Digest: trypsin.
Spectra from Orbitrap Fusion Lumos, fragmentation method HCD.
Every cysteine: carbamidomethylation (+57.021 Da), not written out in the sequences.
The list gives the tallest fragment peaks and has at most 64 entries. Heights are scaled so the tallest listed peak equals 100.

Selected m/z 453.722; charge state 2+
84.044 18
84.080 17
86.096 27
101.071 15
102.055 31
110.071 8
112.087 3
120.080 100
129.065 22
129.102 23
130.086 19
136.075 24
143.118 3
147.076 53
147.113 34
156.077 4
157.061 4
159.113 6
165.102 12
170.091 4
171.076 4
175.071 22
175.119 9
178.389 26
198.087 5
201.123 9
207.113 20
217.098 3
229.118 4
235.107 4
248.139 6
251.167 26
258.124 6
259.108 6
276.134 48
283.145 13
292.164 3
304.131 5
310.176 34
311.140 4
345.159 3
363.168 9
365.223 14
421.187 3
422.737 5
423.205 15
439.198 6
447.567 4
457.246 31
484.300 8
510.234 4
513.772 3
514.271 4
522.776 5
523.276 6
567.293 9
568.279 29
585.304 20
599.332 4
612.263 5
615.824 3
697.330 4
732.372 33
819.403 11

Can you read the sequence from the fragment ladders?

The precursor sits at m/z 453.722 with charge 2+, so the neutral mass is 905.429 Da.

The y ladder begins at 19.018 (water plus a proton) and is read from the C-terminus:
y1 147.113: +128.095 = K
y2 310.176: +163.063 = Y
y3 457.246: +147.070 = F
y4 585.304: +128.058 = Q
y5 732.372: +147.068 = F
y6 819.403: +87.031 = S
From the last y ion to the intact peptide (MH+): 87.03 = S

The peptide that matches is SSFQFYK, with a calculated mass of 905.428 Da.

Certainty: confident
Assignments: Q-NH3 immonium 84.044, K-NH3 immonium 84.080, Q immonium 101.071, F immonium 120.080, y1-H2O 129.102, y1-NH3 130.086, Y immonium 136.075, a2 147.076, y1 147.113, b2-H2O 157.061, b2 175.071, internal SF-CO 207.113, internal SF-H2O 217.098, internal SF 235.107, internal FQ-CO 248.139, internal FQ 276.134, internal FY-CO 283.145, y2-H2O 292.164, b3-H2O 304.131, y2 310.176, internal FY 311.140, internal SFQ-H2O 345.159, internal SFQ 363.168, internal FQF 423.205, internal QFY 439.198, y3 457.246, internal SFQF 510.234, y4-H2O 567.293, y4-NH3 568.279, y4 585.304, y5 732.372, y6 819.403